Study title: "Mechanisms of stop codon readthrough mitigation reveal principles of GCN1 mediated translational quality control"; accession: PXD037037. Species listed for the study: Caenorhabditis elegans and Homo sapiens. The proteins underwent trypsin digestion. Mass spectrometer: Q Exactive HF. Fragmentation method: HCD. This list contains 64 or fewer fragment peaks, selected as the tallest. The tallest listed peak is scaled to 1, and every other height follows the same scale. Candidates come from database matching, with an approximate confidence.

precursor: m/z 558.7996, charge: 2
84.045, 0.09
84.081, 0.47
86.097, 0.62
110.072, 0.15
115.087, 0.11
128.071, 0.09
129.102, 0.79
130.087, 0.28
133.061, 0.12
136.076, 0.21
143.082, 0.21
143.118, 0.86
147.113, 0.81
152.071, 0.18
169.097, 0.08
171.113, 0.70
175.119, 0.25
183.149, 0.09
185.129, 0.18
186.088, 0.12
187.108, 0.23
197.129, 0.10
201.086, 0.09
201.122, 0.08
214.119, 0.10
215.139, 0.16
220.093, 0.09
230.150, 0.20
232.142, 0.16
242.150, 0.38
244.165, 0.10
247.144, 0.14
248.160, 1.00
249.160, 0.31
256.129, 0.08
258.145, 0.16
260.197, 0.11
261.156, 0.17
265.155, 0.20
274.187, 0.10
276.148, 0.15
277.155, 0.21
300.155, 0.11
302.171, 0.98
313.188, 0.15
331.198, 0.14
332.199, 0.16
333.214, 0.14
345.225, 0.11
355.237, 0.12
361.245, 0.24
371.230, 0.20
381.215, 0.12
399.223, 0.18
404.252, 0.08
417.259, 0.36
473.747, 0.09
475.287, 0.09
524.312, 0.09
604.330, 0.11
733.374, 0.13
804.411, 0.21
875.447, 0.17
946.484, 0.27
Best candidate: AVAAAEEAAK(+58.01)K
Match confidence: 75%
Observed mass: 1115.585 Da
Labelled peaks: 84.045: immonium E-H2O; 84.081: immonium K-NH3; 129.102: y1-H2O; 130.087: y1-NH3; 143.118: a2; 147.113: y1; 171.113: b2; 214.119: int. AAA; 242.150: b3; 313.188: b4; 333.214: y2; 404.252: y3; 473.747: y9++; 475.287: y4; 604.330: y5; 733.374: y6; 804.411: y7; 875.447: y8; 946.484: y9